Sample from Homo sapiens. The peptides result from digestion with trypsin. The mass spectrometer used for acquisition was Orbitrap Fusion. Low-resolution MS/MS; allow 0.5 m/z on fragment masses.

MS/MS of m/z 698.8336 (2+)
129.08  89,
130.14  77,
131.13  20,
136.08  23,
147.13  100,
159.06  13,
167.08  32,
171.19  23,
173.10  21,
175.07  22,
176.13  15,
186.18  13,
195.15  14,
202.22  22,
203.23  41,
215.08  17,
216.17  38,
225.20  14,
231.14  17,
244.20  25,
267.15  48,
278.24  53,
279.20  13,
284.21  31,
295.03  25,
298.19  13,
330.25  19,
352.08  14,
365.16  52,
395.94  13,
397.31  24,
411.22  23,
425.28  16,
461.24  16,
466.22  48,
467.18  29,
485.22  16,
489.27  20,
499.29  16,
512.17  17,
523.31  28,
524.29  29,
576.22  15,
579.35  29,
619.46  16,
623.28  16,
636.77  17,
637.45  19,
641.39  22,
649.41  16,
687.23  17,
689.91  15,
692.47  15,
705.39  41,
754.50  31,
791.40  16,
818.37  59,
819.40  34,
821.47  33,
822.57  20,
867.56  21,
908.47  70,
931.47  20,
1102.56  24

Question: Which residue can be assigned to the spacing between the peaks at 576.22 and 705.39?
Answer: For a gap of 129.17, the match is glutamate (E), with residue mass 129.04.

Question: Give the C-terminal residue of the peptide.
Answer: K = lysine.

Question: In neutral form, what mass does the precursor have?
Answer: Computed: 1395.653 Da. Method: (m/z − 1.00728) × 2.

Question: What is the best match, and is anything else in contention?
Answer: M[+15.9949]FGHSEIITSMK (99%)

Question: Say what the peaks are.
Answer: 147.13 (y1+), 278.24 (y2+), 365.16 (y3+), 466.22 (y4+), 579.35 (y5+), 692.47 (y6+), 821.47 (y7+), 411.22 (y7++), 908.47 (y8+), 523.31 (y9++), 1102.56 (y10+), 295.03 (b2+), 352.08 (b3+), 489.27 (b4+), 576.22 (b5+), 705.39 (b6+), 818.37 (b7+), 931.47 (b8+), 129.08 (y1-H2O+), 687.23 (b6-H2O+), 267.15 (a2+), 461.24 (a4+), 689.91 (parent-H2O++), 819.40 (b7+ isotope), 822.57 (y7+ isotope)

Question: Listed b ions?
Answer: b2, b3, b4, b5, b6, b7 and b8.